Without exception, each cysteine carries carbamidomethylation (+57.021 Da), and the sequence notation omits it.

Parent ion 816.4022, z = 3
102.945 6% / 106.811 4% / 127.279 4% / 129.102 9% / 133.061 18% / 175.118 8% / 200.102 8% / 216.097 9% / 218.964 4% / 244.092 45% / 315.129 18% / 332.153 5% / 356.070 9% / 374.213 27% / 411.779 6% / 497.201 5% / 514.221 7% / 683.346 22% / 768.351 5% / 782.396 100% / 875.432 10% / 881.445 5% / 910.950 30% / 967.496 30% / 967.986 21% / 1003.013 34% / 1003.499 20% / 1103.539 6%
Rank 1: DQAQALAADPEERQQIPPDAQR
Match probability: 90%
PTMs: none
Chemical formula: C101H163N33O38
Precursor error: +0.4 ppm
Matched intensity: 75%
Protein match: Radial spoke head protein 6 homolog A (RSPH6A, Q9H0K4)
Protein positions: 31-52
Species: Homo sapiens
Peak labels:
175.118,y1
200.102,internal QA
216.097,a2
244.092,b2
315.129,b3
374.213,y3
497.201,b5-NH3
514.221,b5
683.346,y6
782.396,y13++
875.432,y15++
910.950,y16++
967.496,y17++
1003.013,y18++

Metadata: The origin of the sample is Homo sapiens. Experimental condition: material: ejaculated spermatozoa. Proteins were proteolysed with trypsin. Tandem mass spectra were obtained by HCD.